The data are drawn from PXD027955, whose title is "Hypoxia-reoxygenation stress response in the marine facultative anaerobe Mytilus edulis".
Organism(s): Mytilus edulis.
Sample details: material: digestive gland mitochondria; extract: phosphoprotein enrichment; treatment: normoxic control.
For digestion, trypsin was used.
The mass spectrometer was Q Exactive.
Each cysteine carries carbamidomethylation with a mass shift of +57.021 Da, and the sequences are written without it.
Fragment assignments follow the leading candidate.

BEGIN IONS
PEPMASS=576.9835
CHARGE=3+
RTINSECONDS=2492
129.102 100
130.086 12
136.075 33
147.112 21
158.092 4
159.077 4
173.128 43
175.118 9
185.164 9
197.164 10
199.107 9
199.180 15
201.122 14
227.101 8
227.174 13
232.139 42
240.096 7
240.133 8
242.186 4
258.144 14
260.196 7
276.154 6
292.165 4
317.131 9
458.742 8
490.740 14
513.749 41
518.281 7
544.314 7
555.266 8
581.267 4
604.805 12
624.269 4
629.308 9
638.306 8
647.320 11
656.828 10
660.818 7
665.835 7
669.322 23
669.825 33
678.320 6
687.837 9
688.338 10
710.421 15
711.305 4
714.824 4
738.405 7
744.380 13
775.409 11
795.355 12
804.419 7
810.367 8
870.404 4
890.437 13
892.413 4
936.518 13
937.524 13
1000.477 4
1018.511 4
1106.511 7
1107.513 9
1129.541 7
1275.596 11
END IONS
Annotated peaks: 147.112: y1 +K, 276.154: y2 +E, 518.281: y4 +LE, 647.320: y5 +E, 775.409: y6 +K, 890.437: y7 +D, 1018.511: y8 +Q, 1275.596: y10 +EQ, 638.306: y10 2+, 687.837: y11 2+ +V, 744.380: y12 2+ +I, 242.186: b2 +KL, 129.102: y1-H2O, 130.086: y1-NH3, 258.144: y2-H2O, 629.308: y5-H2O, 1000.477: y8-H2O, 1129.541: y9-NH3, 936.518: b8-H2O, 688.338: y11 2+ isotope, 937.524: b8-H2O isotope
Interpretation: KLIVEQQDKELEEK, probability 99%
Molecular formula: C75H129N19O27; Calculated mass: 1727.9305 Da; Mass error: -1.1 ppm; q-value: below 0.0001; Protein's organism: Mytilus edulis; Precursor neutral mass: 1727.929 Da; Residues the ladder does not order: K1-L2, E5-Q6, L11-E12